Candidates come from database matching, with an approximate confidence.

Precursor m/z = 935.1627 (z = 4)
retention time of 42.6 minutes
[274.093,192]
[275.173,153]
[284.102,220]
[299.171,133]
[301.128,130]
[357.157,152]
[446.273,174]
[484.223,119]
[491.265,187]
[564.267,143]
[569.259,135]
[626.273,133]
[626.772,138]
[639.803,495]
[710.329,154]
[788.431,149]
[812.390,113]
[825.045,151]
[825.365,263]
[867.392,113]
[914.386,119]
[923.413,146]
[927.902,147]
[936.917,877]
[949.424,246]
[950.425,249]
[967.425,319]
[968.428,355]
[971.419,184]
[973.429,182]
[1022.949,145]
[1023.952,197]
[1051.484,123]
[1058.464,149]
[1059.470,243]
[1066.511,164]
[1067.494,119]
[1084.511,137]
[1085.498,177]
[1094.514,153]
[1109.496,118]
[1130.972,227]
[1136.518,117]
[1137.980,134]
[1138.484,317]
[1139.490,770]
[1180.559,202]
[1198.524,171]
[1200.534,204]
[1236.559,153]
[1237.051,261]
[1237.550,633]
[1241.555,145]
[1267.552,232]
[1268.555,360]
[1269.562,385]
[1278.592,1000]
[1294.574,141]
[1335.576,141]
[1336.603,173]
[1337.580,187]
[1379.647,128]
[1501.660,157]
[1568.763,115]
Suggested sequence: (+26)-DVLHC(cam)TNTWNPVC(cam)ATDDITYHNIC(cam)TFC(cam)QQK (confidence 30%)
Identified fragments: 275.173 y2, 484.223 b8^2, 491.265 b4, 710.329 y5, 949.424 b8-H2O, 950.425 b8-H2O+i, 967.425 b8, 968.428 b8+i, 971.419 y7, 1084.511 y8, 1137.980 y18^2, 1138.484 y18^2+i, 1198.524 y9, 1267.552 b10, 1268.555 b10+i, 1269.562 b10+2i, 1335.576 y10

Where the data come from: This sample is of Equus caballus origin. Recorded for this sample: material: spermatozoa (semen pellet). Peptides were generated by digestion with trypsin. Recorded with HCD fragmentation (instrument: Q Exactive HF).